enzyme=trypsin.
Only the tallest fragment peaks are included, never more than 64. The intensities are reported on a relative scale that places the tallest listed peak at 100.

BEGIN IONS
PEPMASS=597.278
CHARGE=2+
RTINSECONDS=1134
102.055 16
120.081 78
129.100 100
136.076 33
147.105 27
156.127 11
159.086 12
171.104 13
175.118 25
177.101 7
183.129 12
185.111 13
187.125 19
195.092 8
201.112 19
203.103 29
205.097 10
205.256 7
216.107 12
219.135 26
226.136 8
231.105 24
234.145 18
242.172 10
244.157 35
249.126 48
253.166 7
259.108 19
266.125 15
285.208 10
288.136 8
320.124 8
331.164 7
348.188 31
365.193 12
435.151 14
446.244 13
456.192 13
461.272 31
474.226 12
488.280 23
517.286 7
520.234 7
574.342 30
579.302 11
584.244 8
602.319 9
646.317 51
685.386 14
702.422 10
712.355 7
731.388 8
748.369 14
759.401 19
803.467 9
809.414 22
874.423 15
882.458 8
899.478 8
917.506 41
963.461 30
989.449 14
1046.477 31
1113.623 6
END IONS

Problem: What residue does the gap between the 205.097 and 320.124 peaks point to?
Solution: A gap of 115.027 fits aspartate (D), residue mass 115.027.

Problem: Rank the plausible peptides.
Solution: FGDDIAEAAER 0.90

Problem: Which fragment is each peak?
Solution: 102.055 [imm(E)], 120.081 [imm(F)], 175.118 [y1], 177.101 [a2], 205.097 [b2], 320.124 [b3], 435.151 [b4], 646.317 [y6], 759.401 [y7], 874.423 [y8], 989.449 [y9], 1046.477 [y10]
Likely co-fragmented peptide: EFGGTQIINSK, charge 2, m/z 597.31; its peaks: 234.145 [y2], 348.188 [y3], 461.272 [y4], 803.467 [y7], 917.506 [y9]